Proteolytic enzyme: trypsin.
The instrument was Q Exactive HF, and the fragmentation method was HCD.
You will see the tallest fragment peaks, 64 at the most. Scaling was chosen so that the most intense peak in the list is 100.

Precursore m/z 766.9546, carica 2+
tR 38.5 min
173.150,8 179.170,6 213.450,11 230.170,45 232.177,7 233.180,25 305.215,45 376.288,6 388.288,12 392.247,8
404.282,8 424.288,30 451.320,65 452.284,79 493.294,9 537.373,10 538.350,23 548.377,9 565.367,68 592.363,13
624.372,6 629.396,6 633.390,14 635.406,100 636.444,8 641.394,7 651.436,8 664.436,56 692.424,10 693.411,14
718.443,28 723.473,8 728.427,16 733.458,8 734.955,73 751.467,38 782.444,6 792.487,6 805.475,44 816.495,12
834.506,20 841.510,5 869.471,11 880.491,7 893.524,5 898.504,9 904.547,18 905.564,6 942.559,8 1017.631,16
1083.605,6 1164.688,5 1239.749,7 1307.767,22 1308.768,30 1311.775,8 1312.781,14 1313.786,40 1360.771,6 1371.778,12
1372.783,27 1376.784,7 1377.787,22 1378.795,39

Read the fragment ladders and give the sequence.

The neutral mass calculated from the precursor m/z 766.9546 and charge 2+ is 1531.895 Da.

y ions in order from the C-terminus, measured from water plus a proton (19.018):
y1 451.320: +432.302 = K(+304.21)
y2 538.350: +87.030 = S
y3 635.406: +97.056 = P
y4 782.444: +147.038 = M(+15.99)
y5 869.471: +87.027 = S
Between the last y ion and the whole peptide (MH+): 663.43 = residues left unassigned

b series, N-terminal residue first, counted from a proton (1.007):
b1 452.284: +451.277 = F with the terminal +304.21
b2 565.367: +113.083 = L/I
b3 664.436: +99.069 = V
b4 751.467: +87.031 = S
b5 898.504: +147.037 = M(+15.99)
Between the last b ion and the whole peptide (MH+ - H2O): 616.39 = residues left unassigned

Peptide: (tmtpro)-FLVSM(ox)PSK(tmtpro) | calculated mass: 1531.893 Da. Telling L from I takes more than these masses.

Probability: 99%
Assigned peaks:
305.22	cleaved tag
424.29	a1
451.32	y1
452.28	b1
537.37	a2
538.35	y2
565.37	b2
635.41	y3
636.44	a3
664.44	b3
718.44	y4-CH4SO
723.47	a4
733.46	b4-H2O
734.96	parent-CH4SO++
751.47	b4
782.44	y4
805.48	y5-CH4SO
834.51	b5-CH4SO
869.47	y5
880.49	b5-H2O
898.50	b5
904.55	y6-CH4SO
1017.63	y7-CH4SO